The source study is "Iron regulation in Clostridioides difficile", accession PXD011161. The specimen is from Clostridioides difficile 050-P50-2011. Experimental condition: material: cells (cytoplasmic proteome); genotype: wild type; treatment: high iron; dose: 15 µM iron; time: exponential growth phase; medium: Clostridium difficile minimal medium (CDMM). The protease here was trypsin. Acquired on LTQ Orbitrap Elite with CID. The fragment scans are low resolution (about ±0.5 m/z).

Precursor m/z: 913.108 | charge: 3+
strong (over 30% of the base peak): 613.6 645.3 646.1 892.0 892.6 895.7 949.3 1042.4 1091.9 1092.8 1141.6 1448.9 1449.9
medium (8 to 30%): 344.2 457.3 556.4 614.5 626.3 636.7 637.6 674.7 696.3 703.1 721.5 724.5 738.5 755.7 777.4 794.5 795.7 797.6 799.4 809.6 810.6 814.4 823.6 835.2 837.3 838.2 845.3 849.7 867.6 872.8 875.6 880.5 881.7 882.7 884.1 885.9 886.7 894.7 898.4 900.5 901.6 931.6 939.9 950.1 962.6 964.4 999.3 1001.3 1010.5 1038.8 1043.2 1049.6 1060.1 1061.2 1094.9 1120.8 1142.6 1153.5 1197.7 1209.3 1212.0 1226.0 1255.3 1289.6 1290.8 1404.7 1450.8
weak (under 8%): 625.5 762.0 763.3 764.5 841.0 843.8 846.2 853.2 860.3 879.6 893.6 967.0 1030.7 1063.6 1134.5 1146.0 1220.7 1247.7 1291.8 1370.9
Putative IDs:
1. DIDLVVSVAHAGGVDPETSHSTVEM(ox)R	99%
Mods: oxidation on M25
Formula: C114H185N33O43S
Calculated monoisotopic mass: 2736.3025 Da
Matched intensity: 36%
Ion assignments: 344.2 b3, 457.3 b4, 556.4 b5, 645.3 y11^2+, 738.5 y6, 809.6 y15^2+, 845.3 y16^2+, 875.6 y7, 879.6 b18-18^2+, 949.3 y18^2+, 962.6 y8, 1042.4 y20^2+, 1049.6 b10, 1063.6 y9, 1091.9 y21^2+, 1197.7 y23^2+, 1255.3 y24^2+, 1289.6 y11, 1290.8 y11 isotope, 1404.7 y12, 1448.9 b15, 1449.9 b15 isotope